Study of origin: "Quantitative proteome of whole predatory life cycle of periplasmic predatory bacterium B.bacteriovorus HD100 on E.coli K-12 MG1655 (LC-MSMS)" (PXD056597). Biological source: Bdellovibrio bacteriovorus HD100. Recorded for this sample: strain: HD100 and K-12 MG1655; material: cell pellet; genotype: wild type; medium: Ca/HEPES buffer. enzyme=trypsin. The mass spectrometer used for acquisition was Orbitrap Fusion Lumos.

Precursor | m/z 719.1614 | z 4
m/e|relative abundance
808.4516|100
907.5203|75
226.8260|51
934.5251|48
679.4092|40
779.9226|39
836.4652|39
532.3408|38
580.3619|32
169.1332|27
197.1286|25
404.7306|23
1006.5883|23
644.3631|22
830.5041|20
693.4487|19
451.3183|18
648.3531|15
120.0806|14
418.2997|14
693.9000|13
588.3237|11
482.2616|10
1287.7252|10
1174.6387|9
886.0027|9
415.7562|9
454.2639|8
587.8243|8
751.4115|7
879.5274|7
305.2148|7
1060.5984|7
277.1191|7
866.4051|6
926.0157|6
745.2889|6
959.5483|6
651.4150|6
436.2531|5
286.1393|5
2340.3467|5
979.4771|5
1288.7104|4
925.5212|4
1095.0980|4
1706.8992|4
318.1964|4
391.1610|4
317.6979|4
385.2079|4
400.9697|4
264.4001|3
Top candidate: (tmtpro)-INFEVVPVLGDVLNTEHLEK(tmtpro) (99%)
Chemical formula: C119[13C]14H215N27[15N]4O38; Mass error: -1.1 ppm; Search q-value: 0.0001; Protein: Nucleotide sugar epimerase/dehydratase (wbpM, Q6MMD5); Organism: Bdellovibrio bacteriovorus; Observed mass: 2872.616 Da
Peak identities: {"F immonium": 120.08, "VP-CO internal": 169.13, "VP internal": 197.13, "FE internal": 277.12, "LGD internal": 286.14, "tag ion": 305.21, "VLGD internal": 385.21, "NFE internal": 391.16, "y_4^2": 415.76, "b_1": 418.30, "y_1": 451.32, "PVLGD internal": 482.26, "b_2": 532.34, "y_2": 580.36, "y_7^2": 587.82, "y_7^2 M+1": 588.32, "y_8^2": 644.36, "a_3": 651.42, "b_3": 679.41, "y_3": 693.45, "y_9^2": 693.90, "y_10^2": 751.41, "y_11^2": 779.92, "b_4": 808.45, "y_4": 830.50, "y_12^2": 836.47, "a_5": 879.53, "y_13^2": 886.00, "b_5": 907.52, "y_14-H2O^2": 925.52, "y_14-NH3^2": 926.02, "y_14^2": 934.53, "y_5": 959.55, "b_6": 1006.59, "y_6": 1060.60, "y_7": 1174.64, "y_8": 1287.73}